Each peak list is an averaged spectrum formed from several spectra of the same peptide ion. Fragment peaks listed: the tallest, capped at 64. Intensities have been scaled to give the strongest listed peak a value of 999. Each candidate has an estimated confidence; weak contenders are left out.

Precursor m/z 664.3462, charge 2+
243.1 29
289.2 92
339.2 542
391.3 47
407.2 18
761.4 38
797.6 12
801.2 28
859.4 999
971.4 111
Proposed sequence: ELNLPEEITNR, 90%
Molecular formula: C56H94N16O21
Calculated mass: 1326.6779 Da
Explained intensity: 42%
Bond coverage: 4 of 10
Matched peaks:
ion	m/z
y2	289.2
y6	761.4
y8	971.4
b2	243.1
b3-H2O	339.2

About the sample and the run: The origin of the sample is Plasmodium falciparum. The fragmentation method was CID. Fragment masses are of low resolution, good to about 0.5 m/z.